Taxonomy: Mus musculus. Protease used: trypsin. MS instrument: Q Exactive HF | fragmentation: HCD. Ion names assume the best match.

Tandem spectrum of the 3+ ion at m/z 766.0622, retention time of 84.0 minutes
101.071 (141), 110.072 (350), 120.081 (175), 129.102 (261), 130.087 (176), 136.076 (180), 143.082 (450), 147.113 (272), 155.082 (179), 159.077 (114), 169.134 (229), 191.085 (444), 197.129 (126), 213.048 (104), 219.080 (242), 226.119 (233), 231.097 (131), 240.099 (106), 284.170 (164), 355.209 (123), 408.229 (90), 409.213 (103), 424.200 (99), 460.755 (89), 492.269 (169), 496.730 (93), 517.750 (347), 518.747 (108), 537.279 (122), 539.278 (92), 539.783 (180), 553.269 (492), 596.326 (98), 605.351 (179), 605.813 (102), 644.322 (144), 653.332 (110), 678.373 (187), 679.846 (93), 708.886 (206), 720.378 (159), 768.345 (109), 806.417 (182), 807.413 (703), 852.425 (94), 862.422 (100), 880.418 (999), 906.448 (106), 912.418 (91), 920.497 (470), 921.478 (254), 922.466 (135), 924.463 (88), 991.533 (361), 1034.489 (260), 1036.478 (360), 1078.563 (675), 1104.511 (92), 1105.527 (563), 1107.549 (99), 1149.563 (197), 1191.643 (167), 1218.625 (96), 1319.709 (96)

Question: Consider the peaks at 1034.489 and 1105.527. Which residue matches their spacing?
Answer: Between the peaks lies a gap of 71.038, matching alanine (A), for which the residue mass is 71.037.

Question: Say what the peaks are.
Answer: y1 +K at 147.113, y2 +H at 284.170, y3 +A at 355.209, y4 +H at 492.269, y5 +L at 605.351, y6 +D at 720.378, y7 +S at 807.413, y8 +L at 920.497, y8++ at 460.755, y9 +A at 991.533, y10 +S at 1078.563, y10++ at 539.783, y11 +L at 1191.643, y11++ at 596.326, y13 +GA at 1319.709, y14++ +P at 708.886, b2 +SA at 159.077, b5 +AGH at 424.200, b6 +L at 537.279, b9 +DDL at 880.418, b11 +PG at 1034.489, b11++ at 517.750, b12 +A at 1105.527, b12++ at 553.269, b13 +L at 1218.625, b14++ +S at 653.332, y1-H2O at 129.102, y1-NH3 at 130.087, b14-H2O++ at 644.322, b15-H2O++ at 679.846, a9 at 852.425, internal AA at 143.082, internal PG at 155.082, internal PGA at 226.119, immonium H at 110.072

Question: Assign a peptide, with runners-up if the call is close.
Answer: SAAGHLDDLPGALSALSDLHAHK
How sure: 0.99